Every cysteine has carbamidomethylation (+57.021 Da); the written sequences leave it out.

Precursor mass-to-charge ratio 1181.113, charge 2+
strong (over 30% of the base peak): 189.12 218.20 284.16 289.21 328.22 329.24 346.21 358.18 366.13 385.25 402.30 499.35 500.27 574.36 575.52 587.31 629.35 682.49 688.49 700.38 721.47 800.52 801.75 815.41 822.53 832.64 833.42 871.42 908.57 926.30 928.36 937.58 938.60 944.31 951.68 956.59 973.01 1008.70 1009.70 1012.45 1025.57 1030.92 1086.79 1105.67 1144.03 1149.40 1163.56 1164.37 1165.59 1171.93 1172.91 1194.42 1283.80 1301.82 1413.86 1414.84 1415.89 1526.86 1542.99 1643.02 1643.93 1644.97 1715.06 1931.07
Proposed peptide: STIEDTATQNQ[Deamidated]YAHLITALAAK
Posterior probability: 25%
Other candidates: STIEDTATQ[Deamidated]NQYAHLITALAAK 20%; STIEDTATQNQYAHLITALAAK selected as M+1 20%; STIEDTATQN[Deamidated]QYAHLITALAAK 10%
Fragment annotation for the leading candidate: 1643.93 [y15], 289.21 [y3], 822.53 [y15++], 1414.84 [y13], 284.16 [b3-H2O], 402.30 [y4], 574.36 [y6], 1715.06 [y16], 937.58 [y9], 908.57 [y17++], 1644.97 [y15 13C], 1542.99 [y14], 218.20 [y2], 1931.07 [y18], 1415.89 [y13 13C], 629.35 [b6-H2O], 189.12 [b2], 700.38 [b7-H2O], 1008.70 [y10], 800.52 [y8]

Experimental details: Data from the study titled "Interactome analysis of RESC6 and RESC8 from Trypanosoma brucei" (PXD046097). Organism of origin: Trypanosoma brucei. Sample conditions: strain: procyclic form 29-13; material: mitochondrial extract; extract: streptavidin pulldown of biotinylated proteins; genotype: RESC8-TurboID, RESC14 RNAi. Proteins were subjected to digestion with trypsin. Run on Orbitrap Fusion Lumos, fragmented with HCD. Expect fragment mass errors of up to 0.5 m/z.